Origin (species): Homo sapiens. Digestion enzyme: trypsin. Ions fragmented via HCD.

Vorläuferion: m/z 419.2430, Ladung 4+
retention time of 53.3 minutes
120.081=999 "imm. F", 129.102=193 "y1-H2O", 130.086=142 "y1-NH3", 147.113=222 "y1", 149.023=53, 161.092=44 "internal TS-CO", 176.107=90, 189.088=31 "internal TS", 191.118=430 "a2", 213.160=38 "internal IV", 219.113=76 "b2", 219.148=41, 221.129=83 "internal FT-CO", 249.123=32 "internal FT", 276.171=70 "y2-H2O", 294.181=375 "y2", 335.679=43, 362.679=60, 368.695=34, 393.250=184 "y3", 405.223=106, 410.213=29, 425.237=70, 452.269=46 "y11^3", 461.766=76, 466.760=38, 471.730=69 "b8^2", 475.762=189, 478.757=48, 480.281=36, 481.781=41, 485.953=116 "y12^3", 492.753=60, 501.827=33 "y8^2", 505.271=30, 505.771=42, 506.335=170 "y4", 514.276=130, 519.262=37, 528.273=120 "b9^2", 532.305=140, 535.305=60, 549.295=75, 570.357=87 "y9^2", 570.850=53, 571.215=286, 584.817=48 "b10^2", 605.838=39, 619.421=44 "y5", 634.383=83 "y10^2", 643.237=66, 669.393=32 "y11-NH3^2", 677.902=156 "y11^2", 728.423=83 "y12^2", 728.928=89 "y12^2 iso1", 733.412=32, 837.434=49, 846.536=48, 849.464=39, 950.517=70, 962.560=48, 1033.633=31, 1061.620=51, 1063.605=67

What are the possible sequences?
AFTSQHRNLLIVFK
Confidence in the match: firm, 99%

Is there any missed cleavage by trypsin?
n = 1; after R7.